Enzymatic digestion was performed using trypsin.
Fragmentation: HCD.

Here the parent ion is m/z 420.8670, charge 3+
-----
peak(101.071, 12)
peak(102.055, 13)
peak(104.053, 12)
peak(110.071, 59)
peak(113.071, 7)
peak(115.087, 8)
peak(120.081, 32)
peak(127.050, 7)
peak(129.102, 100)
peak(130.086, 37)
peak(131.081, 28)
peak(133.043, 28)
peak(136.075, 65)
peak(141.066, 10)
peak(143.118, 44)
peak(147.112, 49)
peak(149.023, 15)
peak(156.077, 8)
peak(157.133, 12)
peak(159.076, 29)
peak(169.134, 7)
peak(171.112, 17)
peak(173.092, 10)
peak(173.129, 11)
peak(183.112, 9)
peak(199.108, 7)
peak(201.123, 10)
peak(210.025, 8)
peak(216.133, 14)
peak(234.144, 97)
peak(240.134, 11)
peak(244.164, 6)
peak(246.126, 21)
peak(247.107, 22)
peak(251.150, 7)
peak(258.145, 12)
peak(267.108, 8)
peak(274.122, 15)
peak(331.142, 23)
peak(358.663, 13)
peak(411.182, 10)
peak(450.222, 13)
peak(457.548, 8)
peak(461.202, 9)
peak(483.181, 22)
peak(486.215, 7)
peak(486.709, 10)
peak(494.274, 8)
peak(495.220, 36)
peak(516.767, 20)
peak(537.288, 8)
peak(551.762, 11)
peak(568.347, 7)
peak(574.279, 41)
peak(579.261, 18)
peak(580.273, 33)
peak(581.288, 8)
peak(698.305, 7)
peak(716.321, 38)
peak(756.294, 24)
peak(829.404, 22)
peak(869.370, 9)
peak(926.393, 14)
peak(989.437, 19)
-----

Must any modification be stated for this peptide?
Yes, as follows: carbamidomethylation on C4.

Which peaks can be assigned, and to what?
| m/z | ion |
|---|---|
| 102.055 | imm(E) |
| 110.071 | imm(H) |
| 129.102 | y(1)-H2O |
| 130.086 | y(1)-NH3 |
| 131.081 | a(2) |
| 133.043 | imm(C(cam)) |
| 141.066 | b(2)-H2O |
| 143.118 | int(GI-CO) |
| 147.112 | y(1) |
| 159.076 | b(2) |
| 171.112 | int(GI) |
| 216.133 | y(2)-H2O |
| 234.144 | y(2) |
| 244.164 | a(3) |
| 246.126 | int(IC(+57.02)-CO) |
| 251.150 | int(IH) |
| 267.108 | int(HE) |
| 274.122 | int(IC(+57.02)) |
| 331.142 | int(GIC(+57.02)) |
| 358.663 | y(6)^2 |
| 411.182 | int(C(+57.02)IH) |
| 450.222 | y(4) |
| 483.181 | int(HETD) |
| 486.215 | y(8)-H2O^2 |
| 486.709 | y(8)-NH3^2 |
| 495.220 | y(8)^2 |
| 551.762 | y(9)^2 |
| 579.261 | y(5) |
| 580.273 | y(10)^2 |
| 698.305 | y(6)-H2O |
| 716.321 | y(6) |
| 829.404 | y(7) |
| 989.437 | y(8) |

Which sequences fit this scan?
TGIC(+57.02)IHETDSK - 99%